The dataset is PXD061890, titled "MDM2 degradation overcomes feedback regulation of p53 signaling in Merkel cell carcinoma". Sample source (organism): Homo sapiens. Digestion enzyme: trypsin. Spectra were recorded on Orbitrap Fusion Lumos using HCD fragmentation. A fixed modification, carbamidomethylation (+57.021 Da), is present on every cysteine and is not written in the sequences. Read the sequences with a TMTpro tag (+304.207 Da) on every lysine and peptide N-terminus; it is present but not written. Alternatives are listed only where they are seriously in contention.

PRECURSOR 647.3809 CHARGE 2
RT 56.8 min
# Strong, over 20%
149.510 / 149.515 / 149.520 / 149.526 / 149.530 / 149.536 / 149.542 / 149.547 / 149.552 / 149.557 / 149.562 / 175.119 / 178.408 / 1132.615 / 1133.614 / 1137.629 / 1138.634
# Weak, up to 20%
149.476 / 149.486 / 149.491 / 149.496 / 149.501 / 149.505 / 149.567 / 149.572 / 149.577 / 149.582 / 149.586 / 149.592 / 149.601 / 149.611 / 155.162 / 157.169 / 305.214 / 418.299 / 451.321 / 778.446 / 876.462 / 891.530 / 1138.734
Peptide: ILCSLVER (90%)
PTMs: only the fixed ones; Formula: C50[13C]7H101N13[15N]2O16S; Calculated monoisotopic mass: 1292.7447 Da; Error: +2.0 ppm; Intensity explained: 8%; Bonds covered: 4 of 7; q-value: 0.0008; Protein's organism: Homo sapiens; Order taken from the database: L2-S4, V6-E7
Peak annotations: 175.119 (y1), 305.214 (cleaved tag), 418.299 (b1), 778.446 (b4), 876.462 (y7), 891.530 (b5)